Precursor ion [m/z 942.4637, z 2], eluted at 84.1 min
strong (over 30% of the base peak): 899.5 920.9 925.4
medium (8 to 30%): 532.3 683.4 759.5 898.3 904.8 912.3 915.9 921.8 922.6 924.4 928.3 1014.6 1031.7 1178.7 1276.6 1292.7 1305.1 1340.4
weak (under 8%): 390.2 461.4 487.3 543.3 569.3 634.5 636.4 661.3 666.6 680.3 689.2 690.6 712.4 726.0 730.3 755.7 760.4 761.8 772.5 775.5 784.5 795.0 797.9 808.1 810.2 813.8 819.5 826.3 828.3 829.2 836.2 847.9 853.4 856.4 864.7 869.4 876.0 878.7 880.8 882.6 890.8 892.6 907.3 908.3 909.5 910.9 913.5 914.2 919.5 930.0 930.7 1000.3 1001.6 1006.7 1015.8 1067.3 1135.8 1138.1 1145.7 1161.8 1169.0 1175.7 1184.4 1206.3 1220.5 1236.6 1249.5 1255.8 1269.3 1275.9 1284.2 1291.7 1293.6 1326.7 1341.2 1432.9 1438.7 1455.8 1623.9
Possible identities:
1. VEEAYNFTK(carb)NLAAEGGK [moderate]
Observed mass: 1882.913 Da
Interpreted peaks: 390.2 = y4, 461.4 = y5, 532.3 = y6, 759.5 = y8, 1031.7 = y10, 1178.7 = y11, 1292.7 = y12, 1455.8 = y13, 853.4 = b7, 1623.9 = b14, 1014.6 = y10-NH3, 760.4 = y8 isotope, 1015.8 = y10-NH3 isotope, 1293.6 = y12 isotope

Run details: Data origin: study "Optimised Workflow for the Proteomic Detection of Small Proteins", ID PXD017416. Source organism: Bacillus subtilis subsp. subtilis str. 168. For digestion, trypsin was used. Fragmentation by CID. MS2 resolution: low (0.5 m/z tolerance).